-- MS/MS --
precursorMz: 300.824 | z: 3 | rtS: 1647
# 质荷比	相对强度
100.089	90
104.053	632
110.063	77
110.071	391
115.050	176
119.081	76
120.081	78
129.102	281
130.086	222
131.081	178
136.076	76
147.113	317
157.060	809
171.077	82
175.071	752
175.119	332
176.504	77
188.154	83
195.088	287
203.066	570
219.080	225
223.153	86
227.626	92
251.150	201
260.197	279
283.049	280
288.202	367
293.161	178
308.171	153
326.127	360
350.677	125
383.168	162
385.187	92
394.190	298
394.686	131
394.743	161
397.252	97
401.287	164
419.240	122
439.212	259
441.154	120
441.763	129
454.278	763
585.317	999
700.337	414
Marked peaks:
147.113,y1 +K
260.197,y2 +L
397.252,y3 +H
454.278,y4 +G
585.317,y5 +M
293.161,y5 2+
700.337,y6 +D
350.677,y6 2+
394.190,y7 2+ +S
129.102,y1-H2O
130.086,y1-NH3
385.187,y7-H2O 2+
175.071,int SD-CO
195.088,int GH
203.066,int SD
223.153,int HL-CO
251.150,int HL
308.171,int GHL
326.127,int MGH
439.212,int MGHL
441.154,int DMGH
104.053,Imm-M
110.071,Imm-H
Possible identities:
#1 ISDMGHLK: very strong, 99%
Elemental formula: C38H65N11O12S | Theoretical neutral mass: 899.4535 Da | Intensity explained: 66% | Source protein: Proliferating cell nuclear antigen (PCNA, P57761) | Position in protein: 241-248 | Taxon: Cricetulus griseus | Precursor neutral mass: 899.450 Da | Residues the ladder does not order: none

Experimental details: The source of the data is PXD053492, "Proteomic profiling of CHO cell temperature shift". Source organism: Cricetulus griseus. The sample: strain: CHO-K1 (monoclonal antibody producing); material: cells; medium: SFM-II; treatment: 37 °C (no shift). Proteolysis was carried out with trypsin. For these measurements the instrument was Orbitrap Eclipse and fragmentation was done by HCD.